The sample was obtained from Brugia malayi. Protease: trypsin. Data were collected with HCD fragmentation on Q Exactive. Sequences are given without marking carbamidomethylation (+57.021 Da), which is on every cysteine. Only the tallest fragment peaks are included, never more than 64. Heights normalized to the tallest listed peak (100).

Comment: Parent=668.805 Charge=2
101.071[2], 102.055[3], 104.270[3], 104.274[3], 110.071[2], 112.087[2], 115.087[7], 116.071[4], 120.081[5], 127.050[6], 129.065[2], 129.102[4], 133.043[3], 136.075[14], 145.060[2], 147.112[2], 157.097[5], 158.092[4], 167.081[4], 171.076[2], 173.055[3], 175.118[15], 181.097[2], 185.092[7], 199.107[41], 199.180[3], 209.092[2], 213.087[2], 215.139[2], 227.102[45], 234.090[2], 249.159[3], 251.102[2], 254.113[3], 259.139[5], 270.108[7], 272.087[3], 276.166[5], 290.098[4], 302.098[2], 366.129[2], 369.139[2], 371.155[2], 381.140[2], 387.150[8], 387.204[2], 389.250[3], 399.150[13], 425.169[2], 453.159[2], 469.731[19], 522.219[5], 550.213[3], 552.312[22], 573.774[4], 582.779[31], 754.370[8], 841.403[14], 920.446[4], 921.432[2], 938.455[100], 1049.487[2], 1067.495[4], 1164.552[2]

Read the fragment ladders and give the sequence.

Precursor record: m/z 668.805 | charge 2+ | neutral mass 1335.595 Da.

y ions in order from the C-terminus, measured from water plus a proton (19.018):
y1 175.118: +156.100 = R
y2 276.166: +101.048 = T
y3 389.250: +113.084 = L/I
y4 552.312: +163.062 = Y
y6 754.370: +202.058 = tentatively A + M, or D + S, order unknown
y7 841.403: +87.033 = S
y8 938.455: +97.052 = P
y9 1067.495: +129.040 = E
y10 1164.552: +97.057 = P
MH+ - last y ion: 172.05 = tentatively D + G, order unknown

b-ion series, N-terminus onward, starting at 1.007 (a proton):
b2 173.055: +172.048 = tentatively D + G, order unknown
b3 270.108: +97.053 = P
b4 399.150: +129.042 = E

What the steps support is [172.048]PEPS[202.058]YLTR; they leave the rest open. Leu and Ile weigh the same, so both are written L.

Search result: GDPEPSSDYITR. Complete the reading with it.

The gap of 172.048 is GD, calculated 172.048.
The gap of 202.058 is SD, calculated 202.059.
Peptide mass: 1335.594 Da (calculated).

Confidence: 99%
Ions assigned:
y8 938.455
internal PE 227.102
internal PE-CO 199.107
y10²⁺ 582.779
y4 552.312
y8²⁺ 469.731
y1 175.118
imm Y 136.075
y7 841.403
b4 399.150
y6 754.370
internal PSSD 387.150
b3 270.108
internal PS 185.092
y2-NH3 259.139
y2 276.166
internal PS-CO 157.097
y9 1067.495
y10-H2O²⁺ 573.774
y1-NH3 158.092
y8-H2O 920.446
internal PS-H2O 167.081
internal SSD 290.098
internal SSD-H2O 272.087
imm E 102.055
b2 173.055
y3 389.250
internal PSSDY 550.213
y9-H2O 1049.487
a2 145.060
a4 371.155
y10 1164.552
y8-NH3 921.432
internal PE-H2O 209.092
internal SDY 366.129
internal DP 213.087
internal IT 215.139
imm R-NH3 112.087
internal SSDY 453.159
b4-H2O 381.140